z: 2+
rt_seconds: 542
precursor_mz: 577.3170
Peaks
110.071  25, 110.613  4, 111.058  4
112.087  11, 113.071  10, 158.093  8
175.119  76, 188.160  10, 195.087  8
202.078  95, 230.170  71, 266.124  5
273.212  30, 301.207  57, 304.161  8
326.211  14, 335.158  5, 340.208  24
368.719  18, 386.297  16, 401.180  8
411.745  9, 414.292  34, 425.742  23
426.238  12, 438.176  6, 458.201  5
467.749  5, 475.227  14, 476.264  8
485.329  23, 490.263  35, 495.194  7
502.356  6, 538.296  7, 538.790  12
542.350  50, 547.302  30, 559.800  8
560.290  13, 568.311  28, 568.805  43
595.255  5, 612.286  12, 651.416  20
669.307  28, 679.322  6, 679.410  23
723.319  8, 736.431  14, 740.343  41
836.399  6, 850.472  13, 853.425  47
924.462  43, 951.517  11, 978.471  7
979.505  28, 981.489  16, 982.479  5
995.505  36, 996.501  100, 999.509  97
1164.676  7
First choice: [TMT6plex]-ALAGHGNER (0.99)
Modifications: a TMT 6/10/11-plex tag on the N-terminus
Chemical formula: C45[13C]4H81N16[15N]O15
Explained intensity: 58%
Backbone bonds with an ion: 8 of 8
Precursor neutral mass: 1152.619 Da
Explained peaks: {"imm(H)": 110.071, "imm(R-NH3)": 112.087, "y1-NH3": 158.093, "y1": 175.119, "GH internal": 195.087, "tag ion": 230.170, "AGH internal": 266.124, "a1": 273.212, "b1": 301.207, "y2": 304.161, "y6^2": 335.158, "b5^2": 340.208, "b6^2": 368.719, "a2": 386.297, "y3-NH3": 401.180, "b2": 414.292, "b7^2": 425.742, "HGNE internal": 438.176, "y4-NH3": 458.201, "y4": 475.227, "b3": 485.329, "b8^2": 490.263, "b4": 542.350, "precursor-H2O^2": 568.311, "precursor-NH3^2": 568.805, "y5-NH3": 595.255, "y5": 612.286, "a5": 651.416, "y6": 669.307, "b5": 679.410, "y7-NH3": 723.319, "b6": 736.431, "y7": 740.343, "y8-NH3": 836.399, "b7": 850.472, "y8": 853.425}

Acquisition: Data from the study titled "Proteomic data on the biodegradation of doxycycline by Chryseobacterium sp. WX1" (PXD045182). The specimen is from Chryseobacterium sp. P567. Recorded for this sample: strain: WX1; material: cells; time: 24 h; medium: doxycycline degradation medium. Cleavage enzyme: trypsin. Spectra from Orbitrap Exploris 480, fragmentation method HCD.